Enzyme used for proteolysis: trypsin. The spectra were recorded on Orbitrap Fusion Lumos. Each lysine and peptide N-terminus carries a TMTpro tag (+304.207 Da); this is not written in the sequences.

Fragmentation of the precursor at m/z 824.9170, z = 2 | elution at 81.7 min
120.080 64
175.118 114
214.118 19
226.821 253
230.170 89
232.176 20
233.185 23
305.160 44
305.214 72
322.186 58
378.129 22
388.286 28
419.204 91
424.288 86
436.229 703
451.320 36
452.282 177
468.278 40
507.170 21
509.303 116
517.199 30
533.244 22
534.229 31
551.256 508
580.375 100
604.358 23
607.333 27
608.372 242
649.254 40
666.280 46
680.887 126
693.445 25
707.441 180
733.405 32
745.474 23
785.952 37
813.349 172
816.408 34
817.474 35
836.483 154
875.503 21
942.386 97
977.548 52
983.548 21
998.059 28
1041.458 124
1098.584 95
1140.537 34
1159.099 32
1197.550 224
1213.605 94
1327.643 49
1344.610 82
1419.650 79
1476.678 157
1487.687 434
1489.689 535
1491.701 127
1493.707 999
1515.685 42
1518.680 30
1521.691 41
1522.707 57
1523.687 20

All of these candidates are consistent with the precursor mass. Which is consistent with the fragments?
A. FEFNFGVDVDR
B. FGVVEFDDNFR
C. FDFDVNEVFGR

It is B, FGVVEFDDNFR. The matched b and y ions number 3 for A, 19 for B and 3 for C.

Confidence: near certain
Assigned peaks: y(3) (436.23), y(4) (551.26), b(3) (608.37), y(10) (1197.55), b(4) (707.44), b(1) (452.28), y(6) (813.35), b(5) (836.48), y(8) (1041.46), b(2) (509.30), y(1) (175.12), a(3) (580.38), y(7) (942.39), b(7) (1098.58), b(8) (1213.61), y(3)-NH3 (419.20), a(1) (424.29), tag ion (305.21), imm. F (120.08), y(2) (322.19), b(9) (1327.64), y(5) (666.28), y(2)-NH3 (305.16), y(5)-NH3 (649.25), y(9) (1140.54), p-NH3(2+) (816.41), y(4)-NH3 (534.23), int(FDD) (378.13), y(4)-H2O (533.24), b(6) (983.55), int(EFDD) (507.17)